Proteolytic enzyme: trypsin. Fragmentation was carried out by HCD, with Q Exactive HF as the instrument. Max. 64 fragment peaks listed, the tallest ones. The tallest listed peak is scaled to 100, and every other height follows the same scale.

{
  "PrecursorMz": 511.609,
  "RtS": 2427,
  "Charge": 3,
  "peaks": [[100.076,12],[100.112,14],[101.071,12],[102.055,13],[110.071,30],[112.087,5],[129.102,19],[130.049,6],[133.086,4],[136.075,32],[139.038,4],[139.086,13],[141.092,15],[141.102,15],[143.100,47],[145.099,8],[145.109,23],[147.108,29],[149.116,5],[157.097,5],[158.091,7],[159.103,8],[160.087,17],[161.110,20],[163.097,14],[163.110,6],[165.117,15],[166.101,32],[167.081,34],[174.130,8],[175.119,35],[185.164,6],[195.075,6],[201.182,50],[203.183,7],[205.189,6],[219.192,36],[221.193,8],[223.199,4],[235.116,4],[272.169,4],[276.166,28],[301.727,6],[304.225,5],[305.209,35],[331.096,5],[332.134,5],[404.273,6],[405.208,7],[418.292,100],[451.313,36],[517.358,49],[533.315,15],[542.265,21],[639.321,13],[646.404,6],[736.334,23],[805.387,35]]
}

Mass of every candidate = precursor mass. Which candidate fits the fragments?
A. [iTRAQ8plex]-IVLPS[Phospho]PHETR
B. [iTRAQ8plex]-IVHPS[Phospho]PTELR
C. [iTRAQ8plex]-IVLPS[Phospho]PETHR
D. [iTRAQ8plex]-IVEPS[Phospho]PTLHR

Pick A, [iTRAQ8plex]-IVLPS[Phospho]PHETR.

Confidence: confident, 99%
Peak identities:
- imm. E, 102.055
- imm. H, 110.071
- imm. R-NH3, 112.087
- y1-NH3, 158.091
- y1, 175.119
- y2, 276.166
- cleaved tag, 305.209
- y3, 405.208
- b1, 418.292
- b2, 517.358
- y4, 542.265
- y5, 639.321
- y7-H3PO4, 805.387